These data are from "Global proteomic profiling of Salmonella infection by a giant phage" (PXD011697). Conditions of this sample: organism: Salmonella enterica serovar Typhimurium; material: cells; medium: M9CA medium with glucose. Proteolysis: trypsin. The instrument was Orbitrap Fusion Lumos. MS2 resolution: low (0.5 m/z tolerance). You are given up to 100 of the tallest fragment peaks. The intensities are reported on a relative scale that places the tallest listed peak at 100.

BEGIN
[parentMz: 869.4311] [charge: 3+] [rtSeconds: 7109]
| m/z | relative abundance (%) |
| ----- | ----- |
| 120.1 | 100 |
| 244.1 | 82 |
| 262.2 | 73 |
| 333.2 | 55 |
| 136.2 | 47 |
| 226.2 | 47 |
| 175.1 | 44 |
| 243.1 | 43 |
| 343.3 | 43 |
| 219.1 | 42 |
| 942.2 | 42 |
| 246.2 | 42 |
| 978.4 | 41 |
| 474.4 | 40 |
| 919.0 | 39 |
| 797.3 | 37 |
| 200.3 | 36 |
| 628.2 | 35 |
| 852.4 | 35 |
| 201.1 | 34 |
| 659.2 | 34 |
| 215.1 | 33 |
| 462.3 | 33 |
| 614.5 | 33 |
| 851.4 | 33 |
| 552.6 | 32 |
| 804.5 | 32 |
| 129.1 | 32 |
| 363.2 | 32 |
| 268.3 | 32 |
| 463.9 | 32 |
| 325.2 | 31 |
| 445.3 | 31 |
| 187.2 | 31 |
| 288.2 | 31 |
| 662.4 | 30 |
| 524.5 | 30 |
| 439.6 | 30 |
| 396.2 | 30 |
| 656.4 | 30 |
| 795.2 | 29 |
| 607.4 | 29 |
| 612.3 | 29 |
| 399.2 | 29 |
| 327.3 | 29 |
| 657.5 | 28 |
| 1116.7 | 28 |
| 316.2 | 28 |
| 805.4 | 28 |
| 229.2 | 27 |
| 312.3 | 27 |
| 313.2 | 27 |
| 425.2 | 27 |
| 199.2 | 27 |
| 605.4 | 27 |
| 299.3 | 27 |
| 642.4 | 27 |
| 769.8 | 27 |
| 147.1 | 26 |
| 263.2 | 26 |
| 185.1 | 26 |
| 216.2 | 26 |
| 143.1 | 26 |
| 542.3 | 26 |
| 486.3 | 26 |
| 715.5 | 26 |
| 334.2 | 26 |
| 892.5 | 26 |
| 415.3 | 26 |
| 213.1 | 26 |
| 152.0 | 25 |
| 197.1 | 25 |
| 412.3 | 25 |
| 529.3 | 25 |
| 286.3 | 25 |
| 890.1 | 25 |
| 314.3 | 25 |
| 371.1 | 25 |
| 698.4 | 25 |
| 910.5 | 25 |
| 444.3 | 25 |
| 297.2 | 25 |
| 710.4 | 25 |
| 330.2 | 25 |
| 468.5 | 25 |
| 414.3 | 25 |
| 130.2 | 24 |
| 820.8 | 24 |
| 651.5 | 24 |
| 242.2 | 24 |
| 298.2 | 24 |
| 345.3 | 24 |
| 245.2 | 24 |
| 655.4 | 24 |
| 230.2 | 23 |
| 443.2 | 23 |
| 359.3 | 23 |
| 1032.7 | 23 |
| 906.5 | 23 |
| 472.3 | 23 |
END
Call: M[+15.9949]ANMC[+57.0215]VVSGFAVN[+0.9840]GVAALHSDLVVK (tentative, 60%)
What each peak is: 120.1 is immonium F, 129.1 is y1-H2O, 147.1 is y1, 219.1 is b2, 229.2 is y2-NH3, 246.2 is y2, 327.3 is y3-H2O, 333.2 is b3, 345.3 is y3, 642.4 is b12 2+ or y6-H2O, 662.4 is y13 2+, 797.3 is y7, 804.5 is b16-H2O 2+ or b7-H2O, 910.5 is y8